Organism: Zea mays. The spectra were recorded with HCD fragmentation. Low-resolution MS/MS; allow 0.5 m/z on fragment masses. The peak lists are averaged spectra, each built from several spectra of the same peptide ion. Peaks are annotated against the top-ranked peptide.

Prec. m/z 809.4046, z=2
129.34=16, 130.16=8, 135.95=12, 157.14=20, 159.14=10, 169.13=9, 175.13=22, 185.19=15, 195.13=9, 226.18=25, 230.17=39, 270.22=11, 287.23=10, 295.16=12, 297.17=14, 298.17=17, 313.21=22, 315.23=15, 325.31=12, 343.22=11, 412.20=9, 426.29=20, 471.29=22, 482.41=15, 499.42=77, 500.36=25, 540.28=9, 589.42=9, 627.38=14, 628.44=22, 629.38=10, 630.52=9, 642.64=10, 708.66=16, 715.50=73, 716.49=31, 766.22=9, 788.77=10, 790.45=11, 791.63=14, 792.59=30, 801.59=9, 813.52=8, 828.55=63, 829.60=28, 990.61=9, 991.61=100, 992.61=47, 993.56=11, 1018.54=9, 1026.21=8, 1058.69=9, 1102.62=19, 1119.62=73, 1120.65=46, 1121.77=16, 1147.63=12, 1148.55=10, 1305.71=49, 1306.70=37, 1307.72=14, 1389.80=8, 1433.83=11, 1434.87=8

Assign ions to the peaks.
175.13: y1+, 499.42: y4+, 628.44: y5+, 715.50: y6+, 828.55: y7+, 991.61: y8+, 1119.62: y9+, 1305.71: y10+, 1433.83: y11+, 766.22: y12++, 185.19: b2+, 313.21: b3+, 627.38: b5+, 790.45: b6+, 990.61: b8+, 295.16: b3-H2O+, 157.14: a2+, 471.29: a4+, 482.41: y4-NH3+ or b4-NH3+, 1102.62: b9-NH3+ or y9-NH3+, 159.14: imm. W, 500.36: y4+ isotope, 629.38: y5+ isotope, 716.49: y6+ isotope, 829.60: y7+ isotope, 992.61: y8+ isotope, 1120.65: y9+ isotope, 1306.70: y10+ isotope, 1434.87: y11+ isotope

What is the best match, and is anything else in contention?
{"SPQWQYISEPVQR": "99%"}

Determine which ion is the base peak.
You are looking at y8+ at m/z 991.61, which corresponds to the last 8 residues (YISEPVQR), charge 1+.

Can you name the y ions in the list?
y1, y4, y5, y6, y7, y8, y9, y10, y11 and y12.

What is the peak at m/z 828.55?
m/z 828.55 is y7+: the last 7 residues (ISEPVQR), charge 1+.